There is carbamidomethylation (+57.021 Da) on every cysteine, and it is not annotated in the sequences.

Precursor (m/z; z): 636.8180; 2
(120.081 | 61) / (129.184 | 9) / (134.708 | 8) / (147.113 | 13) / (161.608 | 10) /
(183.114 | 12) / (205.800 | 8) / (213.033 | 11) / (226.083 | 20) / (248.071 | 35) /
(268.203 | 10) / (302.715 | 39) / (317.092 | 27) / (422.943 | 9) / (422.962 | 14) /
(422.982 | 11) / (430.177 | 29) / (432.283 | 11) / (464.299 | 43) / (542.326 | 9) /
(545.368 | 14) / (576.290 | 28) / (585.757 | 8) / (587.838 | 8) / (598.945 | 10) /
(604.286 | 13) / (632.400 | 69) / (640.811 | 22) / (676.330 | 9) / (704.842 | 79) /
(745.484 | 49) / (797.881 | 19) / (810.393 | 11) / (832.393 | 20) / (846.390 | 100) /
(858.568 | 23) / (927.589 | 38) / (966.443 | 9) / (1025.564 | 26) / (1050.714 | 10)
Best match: SCS(+79.97)LLSLATIK (high, 99%)
Mods: phosphorylation on S3
Calculated monoisotopic mass: 1271.6196 Da
Precursor error: +1.4 ppm
Matched intensity: 40%
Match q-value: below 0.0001
Source protein: E3 ubiquitin-protein ligase LRSAM1 (LRSAM1, Q6UWE0)
Protein positions: 74-84
Protein's organism: Homo sapiens
Neutral mass: 1271.621 Da
Peaks accounted for: y6 at 632.400 | y7 at 745.484 | y9-H3PO4++ at 464.299 | y9-H3PO4 at 927.589 | b2 at 248.071 | b4-H3PO4 at 430.177 | b3-H3PO4 at 317.092 | y9 at 1025.564 | y8 at 858.568 | y5 at 545.368 | y1 at 147.113 | y4 at 432.283

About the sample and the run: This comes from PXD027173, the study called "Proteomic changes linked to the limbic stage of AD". Taxonomy: Homo sapiens. Sample conditions: material: brain tissue, perirhinal cortex; clinical group: Alzheimer's disease (Braak stage III-IV); extract: Fe(III)-IMAC phosphopeptide enrichment. Protease for the digest: trypsin. Instrument: Q Exactive HF, HCD.